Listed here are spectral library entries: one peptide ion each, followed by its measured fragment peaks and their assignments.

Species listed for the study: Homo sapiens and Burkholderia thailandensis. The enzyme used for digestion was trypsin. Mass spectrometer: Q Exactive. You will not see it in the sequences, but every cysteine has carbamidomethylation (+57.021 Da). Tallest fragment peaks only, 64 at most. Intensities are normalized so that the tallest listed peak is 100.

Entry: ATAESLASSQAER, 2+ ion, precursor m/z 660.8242
100.076(6%)
102.055(3%) (E immonium)
110.072(11%)
129.102(5%)
145.097(14%) (a2+)
155.081(23%) (b2-H2O+)
173.092(26%) (b2+)
173.129(4%)
175.119(15%) (y1+)
187.144(5%)
197.129(7%)
201.086(18%) (internal-AE)
215.140(6%)
225.098(4%)
226.119(32%) (b3-H2O+)
244.128(4%) (b3+)
270.108(5%) (internal-AES-H2O)
288.120(7%) (internal-AES)
302.133(6%) (internal-TAE)
304.159(5%) (y2+)
312.156(5%)
313.150(5%)
326.173(4%)
343.161(11%)
345.175(5%) (a4+)
353.145(4%)
355.160(4%) (b4-H2O+)
373.171(9%) (b4+)
375.198(5%) (y3+)
383.194(5%)
415.198(4%)
426.234(3%)
429.253(9%)
435.661(3%)
442.193(8%) (b5-H2O+)
457.249(7%)
460.205(3%) (b5+)
466.227(4%) (y9-NH3++)
503.257(4%) (y4+)
537.266(4%)
542.470(4%)
555.277(13%) (b6-H2O+)
590.291(18%) (y5+)
627.313(4%)
644.323(5%) (b7+)
651.765(5%)
652.278(10%)
677.321(66%) (y6+)
692.339(5%)
730.346(7%) (y7-H2O+)
748.359(100%) (y7+)
793.389(4%)
852.398(4%)
861.442(36%) (y8+)
907.418(6%)
948.474(65%) (y9+)
974.493(6%)
978.455(4%)
1043.496(5%)
1059.506(7%) (y10-H2O+)
1077.520(19%) (y10+)
1107.499(5%)
1148.560(16%) (y11+)
1183.488(7%)
ID confidence: almost certain, 99%

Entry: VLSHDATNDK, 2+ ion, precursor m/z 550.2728
110.072(22%) (H immonium)
129.102(35%) (y1-H2O+)
130.086(15%) (y1-NH3+)
147.113(28%) (y1+)
167.056(8%)
175.120(7%)
185.165(90%) (a2+)
195.113(5%)
195.150(7%) (b2-H2O+)
197.104(8%) (internal-SH-CO)
201.123(5%) (internal-LS)
208.071(6%)
212.139(7%)
213.160(39%) (b2+)
225.044(9%)
225.098(23%) (internal-SH)
226.120(5%)
239.095(31%)
253.094(11%) (internal-HD)
262.139(13%) (y2+)
295.104(7%)
299.063(6%)
300.194(7%) (b3+)
322.118(5%)
340.127(10%) (internal-SHD)
369.123(7%)
376.183(8%) (y3+)
400.680(58%) (y7++)
411.163(7%) (internal-SHDA)
426.679(5%)
435.192(15%) (y8-H2O++)
437.251(4%) (b4+)
444.196(100%) (y8++)
447.746(5%)
468.259(6%)
476.257(8%)
477.227(12%) (y4+)
482.771(7%)
483.275(8%)
488.274(5%)
492.353(9%)
492.855(18%)
500.738(33%) (y9++)
510.780(20%)
519.797(6%)
532.754(4%)
541.269(15%) (precursor-H2O++)
548.268(31%) (y5+)
552.277(8%) (b5+)
623.320(6%) (b6+)
654.247(6%)
663.294(50%) (y6+)
713.369(28%)
741.275(9%)
800.354(24%) (y7+)
826.455(6%)
852.339(5%)
854.360(4%)
869.370(6%) (y8-H2O+)
870.374(10%)
887.386(72%) (y8+)
935.503(7%)
953.434(8%) (b9+)
1000.467(7%) (y9+)
ID confidence: almost certain, 99%

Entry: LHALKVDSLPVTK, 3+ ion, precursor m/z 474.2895
101.108(6%) (K immonium)
110.072(42%) (H immonium)
118.087(9%)
128.107(16%)
129.102(100%) (y1-H2O+)
130.087(30%) (y1-NH3+)
147.113(36%) (y1+)
157.134(10%)
166.061(41%)
169.134(15%) (internal-PV-CO)
173.128(5%) (internal-SL-CO)
175.107(9%)
178.134(15%)
197.128(15%) (internal-PV)
199.145(6%)
201.123(5%) (internal-SL)
209.103(15%) (internal-HA)
215.102(6%) (internal-VD)
222.645(6%) (y4++)
223.156(23%) (a2+)
230.150(10%) (y2-H2O+)
234.124(39%)
242.187(6%) (internal-LK)
248.160(56%) (y2+)
251.150(87%) (b2+)
261.182(7%)
275.179(9%)
280.165(7%) (internal-SLP-H2O)
298.177(13%) (internal-SLP)
317.725(7%)
322.187(37%) (b3+)
322.716(5%) (b6-H2O++)
331.720(6%) (b6++)
332.693(9%)
347.228(9%) (y3+)
389.236(10%) (b7++)
394.282(5%)
412.291(8%) (internal-ALKV)
418.752(9%)
426.269(5%) (y4-H2O+)
430.590(8%)
435.272(12%) (b4+)
436.594(77%) (y12+++)
444.282(75%) (y4+)
462.944(8%)
467.283(6%)
481.279(8%)
493.798(22%) (y9++)
523.820(12%)
527.319(6%)
537.819(7%) (b10++)
575.329(5%)
585.861(31%) (y11++)
644.399(23%) (y6+)
654.386(12%) (y12++)
720.390(7%)
727.439(5%)
741.409(5%) (y7-H2O+)
759.423(43%) (y7+)
846.476(5%) (b8-H2O+)
858.490(27%) (y8+)
864.489(7%) (b8+)
977.577(8%) (b9+)
986.581(7%) (y9+)
ID confidence: almost certain, 99%

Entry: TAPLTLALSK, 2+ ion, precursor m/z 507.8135
101.071(9%)
120.081(14%)
122.082(3%)
129.103(8%) (y1-H2O+)
130.086(4%) (y1-NH3+)
136.076(2%)
145.097(63%) (a2+)
147.113(9%) (y1+)
173.092(26%) (b2+)
175.119(8%)
183.149(59%) (internal-PL-CO)
185.166(2%)
199.181(9%)
201.124(2%) (internal-LS)
210.026(3%)
211.144(32%) (internal-PL)
215.139(6%) (internal-LT)
216.135(3%) (y2-H2O+)
217.099(4%)
219.149(5%)
227.176(3%)
229.118(3%)
234.145(15%) (y2+)
235.107(6%)
263.103(6%)
270.145(2%) (b3+)
286.177(8%) (internal-TLA)
288.134(3%)
294.181(4%) (internal-PLT-H2O)
312.192(11%) (internal-PLT)
347.229(7%) (y3+)
371.267(2%)
381.249(2%)
399.259(4%) (internal-LTLA)
407.266(3%)
412.766(26%) (y8-H2O++)
418.266(13%) (y4+)
421.771(100%) (y8++)
425.276(4%) (internal-PLTL)
440.261(3%)
454.223(2%)
468.318(3%)
478.305(4%)
486.250(4%)
496.314(11%) (internal-PLTLA)
513.350(2%)
531.351(13%) (y5+)
550.297(3%)
551.304(4%)
591.386(2%)
609.395(6%) (internal-PLTLAL)
614.389(4%) (y6-H2O+)
632.398(78%) (y6+)
633.323(2%)
680.347(4%)
727.472(4%) (y7-H2O+)
745.482(34%) (y7+)
801.456(3%)
802.467(5%)
842.536(40%) (y8+)
924.430(12%)
930.505(2%)
931.509(6%)
1030.558(2%)
ID confidence: almost certain, 99%

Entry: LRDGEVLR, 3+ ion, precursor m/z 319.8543
102.055(18%) (E immonium)
110.072(2%)
112.087(4%) (R-NH3 immonium)
115.087(4%)
116.071(5%)
120.081(3%)
129.102(15%)
130.050(3%)
130.086(7%)
136.076(13%)
147.113(15%)
152.107(3%)
156.113(7%)
157.061(2%)
157.107(2%) (y1-H2O+)
158.092(10%) (y1-NH3+)
173.056(3%) (internal-DG)
175.119(58%) (y1+)
179.595(3%)
183.114(4%)
185.165(7%) (internal-VL-CO)
187.071(2%) (internal-GE)
194.139(4%) (y3++)
197.129(9%)
202.082(2%)
211.144(3%)
213.160(4%) (internal-VL)
215.139(2%)
221.624(2%) (b4++)
253.166(20%) (b2-NH3+)
260.197(9%)
263.143(3%)
270.193(9%) (b2+)
271.175(12%) (y2-NH3+)
272.147(10%)
286.145(3%) (b5++)
288.203(100%) (y2+)
302.098(2%) (internal-DGE)
303.671(3%)
312.676(6%)
313.234(2%)
329.155(3%) (internal-RDG)
357.152(9%)
358.240(4%)
359.272(3%)
385.220(6%) (b3+)
387.271(47%) (y3+)
395.204(11%)
406.749(3%)
413.730(24%) (y7-H2O++)
415.257(5%)
422.735(14%) (y7++)
425.214(3%) (b4-NH3+)
430.204(5%)
442.241(29%) (b4+)
458.199(11%) (internal-RDGE)
472.350(4%)
476.283(5%)
498.304(8%) (y4-H2O+)
516.316(2%) (y4+)
543.288(20%) (a5+)
553.272(6%) (b5-H2O+)
571.283(53%) (b5+)
670.355(3%) (b6+)
ID confidence: almost certain, 99%